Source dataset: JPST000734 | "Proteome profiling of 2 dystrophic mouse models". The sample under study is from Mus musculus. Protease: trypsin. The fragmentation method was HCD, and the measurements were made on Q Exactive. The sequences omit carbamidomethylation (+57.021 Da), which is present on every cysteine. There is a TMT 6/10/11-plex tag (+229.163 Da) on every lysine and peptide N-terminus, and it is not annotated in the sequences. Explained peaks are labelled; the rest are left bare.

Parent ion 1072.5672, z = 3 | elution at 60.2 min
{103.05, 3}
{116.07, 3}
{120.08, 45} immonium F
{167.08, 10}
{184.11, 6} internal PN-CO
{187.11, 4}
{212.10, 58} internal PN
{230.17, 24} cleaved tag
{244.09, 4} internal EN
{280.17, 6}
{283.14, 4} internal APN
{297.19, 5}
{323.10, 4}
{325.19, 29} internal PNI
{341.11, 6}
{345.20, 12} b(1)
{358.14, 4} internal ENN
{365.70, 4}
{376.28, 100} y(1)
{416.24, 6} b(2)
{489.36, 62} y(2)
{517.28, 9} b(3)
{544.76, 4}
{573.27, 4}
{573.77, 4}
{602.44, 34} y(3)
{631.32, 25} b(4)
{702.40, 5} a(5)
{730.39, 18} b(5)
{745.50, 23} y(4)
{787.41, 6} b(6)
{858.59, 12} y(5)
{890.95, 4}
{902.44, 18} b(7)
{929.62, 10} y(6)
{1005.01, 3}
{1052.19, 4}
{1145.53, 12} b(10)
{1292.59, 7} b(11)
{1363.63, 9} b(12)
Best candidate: DATNVGDEGGFAPNILENNEALE[Methyl]LLK
Conf.: 90%
Elemental formula: C135[13C]8H229N33[15N]2O48
Calculated monoisotopic mass: 3214.6763 Da
Precursor mass error: +1.1 ppm
Matched intensity: 89%
Backbone bonds with an ion: 16 of 25
Order not fixed by the main ion series: E8-G10, P13-E20